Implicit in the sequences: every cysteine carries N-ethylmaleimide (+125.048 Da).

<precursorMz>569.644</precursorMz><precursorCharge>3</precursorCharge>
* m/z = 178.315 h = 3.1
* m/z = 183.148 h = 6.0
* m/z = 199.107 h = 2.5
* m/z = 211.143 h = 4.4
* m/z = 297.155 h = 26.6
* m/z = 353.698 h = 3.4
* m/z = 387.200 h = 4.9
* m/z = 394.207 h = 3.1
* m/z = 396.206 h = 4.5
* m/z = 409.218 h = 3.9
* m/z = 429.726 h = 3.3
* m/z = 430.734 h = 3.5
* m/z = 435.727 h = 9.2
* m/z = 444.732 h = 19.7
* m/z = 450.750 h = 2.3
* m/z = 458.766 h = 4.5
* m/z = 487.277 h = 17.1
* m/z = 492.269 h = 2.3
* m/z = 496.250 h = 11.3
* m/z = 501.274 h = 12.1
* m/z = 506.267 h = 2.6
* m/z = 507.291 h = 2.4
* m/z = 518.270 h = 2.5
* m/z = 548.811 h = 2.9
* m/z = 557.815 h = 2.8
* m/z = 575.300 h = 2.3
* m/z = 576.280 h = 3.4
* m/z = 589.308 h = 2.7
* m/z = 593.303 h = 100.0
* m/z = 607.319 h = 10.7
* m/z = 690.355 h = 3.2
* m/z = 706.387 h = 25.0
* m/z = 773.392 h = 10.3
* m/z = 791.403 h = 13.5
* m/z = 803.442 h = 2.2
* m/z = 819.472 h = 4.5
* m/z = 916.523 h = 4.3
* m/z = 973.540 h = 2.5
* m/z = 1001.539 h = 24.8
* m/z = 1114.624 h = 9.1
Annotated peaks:
  593.30 y5
  297.16 y5(2+)
  706.39 y6
  1001.54 b10
  444.73 b9(2+)
  791.40 b8
  501.27 b10(2+)
  496.25 y4
  607.32 b6
  773.39 b8-H2O
  435.73 b9-H2O(2+)
  1114.62 b11
  183.15 internal PL-CO
  387.20 b8-H2O(2+)
  396.21 b8(2+)
  819.47 y7
  458.77 y8(2+)
  211.14 internal PL
  916.52 y8
  409.22 y3
  353.70 y6(2+)
  576.28 y5-NH3
  548.81 b11-H2O(2+)
  557.82 b11(2+)
  589.31 b6-H2O
  518.27 b5-H2O
  973.54 a10
  199.11 b2
  492.27 b10-H2O(2+)
  803.44 y15(2+)
First choice: TPLSHAPSPILPSSFR 0.99
Modifications: none | Elemental formula: C78H123N21O22 | Monoisotopic mass: 1705.9152 Da | Share of listed intensity explained: 89% | Backbone bonds with an ion: 9 of 15 | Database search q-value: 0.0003 | Taxon: Rhodotorula toruloides | Precursor neutral mass: 1705.910 Da

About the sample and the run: The study's record names Yarrowia lipolytica and Rhodotorula toruloides. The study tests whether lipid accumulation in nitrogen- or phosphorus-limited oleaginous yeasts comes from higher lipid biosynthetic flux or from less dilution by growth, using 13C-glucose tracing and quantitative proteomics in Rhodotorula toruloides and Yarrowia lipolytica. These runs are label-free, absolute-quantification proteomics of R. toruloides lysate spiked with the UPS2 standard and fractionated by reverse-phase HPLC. Conditions of this sample: strain: IFO0880; material: cells; method: label-free data-dependent acquisition, Orbitrap Fusion Lumos. Protease for the digest: trypsin. The experiment used HCD for fragmentation.